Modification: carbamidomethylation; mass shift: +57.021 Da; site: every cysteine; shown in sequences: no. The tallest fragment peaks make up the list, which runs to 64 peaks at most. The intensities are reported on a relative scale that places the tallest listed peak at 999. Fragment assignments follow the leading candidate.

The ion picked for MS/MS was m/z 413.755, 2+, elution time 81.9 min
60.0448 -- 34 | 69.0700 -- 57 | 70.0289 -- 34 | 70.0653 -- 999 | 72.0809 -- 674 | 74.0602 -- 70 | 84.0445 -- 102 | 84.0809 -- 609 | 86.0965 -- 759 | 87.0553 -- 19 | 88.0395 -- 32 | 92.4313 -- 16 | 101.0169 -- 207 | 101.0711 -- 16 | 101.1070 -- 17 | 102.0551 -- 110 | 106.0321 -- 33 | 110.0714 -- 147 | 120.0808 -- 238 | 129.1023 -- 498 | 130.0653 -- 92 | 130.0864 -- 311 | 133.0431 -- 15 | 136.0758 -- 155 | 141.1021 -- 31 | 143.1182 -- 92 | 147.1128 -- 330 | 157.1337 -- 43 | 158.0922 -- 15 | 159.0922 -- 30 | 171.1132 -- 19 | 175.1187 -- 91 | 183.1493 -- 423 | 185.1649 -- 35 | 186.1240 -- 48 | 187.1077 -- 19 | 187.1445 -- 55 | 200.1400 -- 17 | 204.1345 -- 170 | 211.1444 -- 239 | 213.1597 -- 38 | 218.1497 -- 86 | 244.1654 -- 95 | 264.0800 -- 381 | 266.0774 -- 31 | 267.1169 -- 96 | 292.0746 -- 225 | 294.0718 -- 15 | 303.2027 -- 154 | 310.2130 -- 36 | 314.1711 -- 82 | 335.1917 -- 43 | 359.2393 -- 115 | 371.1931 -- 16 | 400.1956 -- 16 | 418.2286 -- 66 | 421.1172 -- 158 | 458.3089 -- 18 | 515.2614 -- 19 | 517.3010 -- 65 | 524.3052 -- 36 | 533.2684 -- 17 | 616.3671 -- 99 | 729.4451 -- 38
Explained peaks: 147.1128 y(1) | 204.1345 y(2) | 303.2027 y(3) | 418.2286 y(4) | 517.3010 y(5) | 616.3671 y(6) | 729.4451 y(7) | 211.1444 b(2) | 310.2130 b(3) | 524.3052 b(5) | 129.1023 y(1)-H2O | 130.0864 y(1)-NH3 | 186.1240 y(2)-H2O | 187.1077 y(2)-NH3 | 183.1493 a(2) | 185.1649 LV-CO internal | 213.1597 LV internal | 314.1711 VVD internal | 371.1931 VDVG internal | 70.0653 imm. P | 72.0809 imm. V | 84.0809 imm. K-NH3 | 86.0965 imm. L/I | 88.0395 imm. D | 101.1070 imm. K
Peptide call: PLVVDVGK, very high
PTMs: none; Formula: C38H67N9O11; Monoisotopic mass: 825.4960 Da; Explained intensity: 65%; Bond coverage: 7 of 7

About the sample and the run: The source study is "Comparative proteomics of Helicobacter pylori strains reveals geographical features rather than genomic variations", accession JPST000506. Sample details: organism: Helicobacter pylori. Cleavage enzyme: trypsin.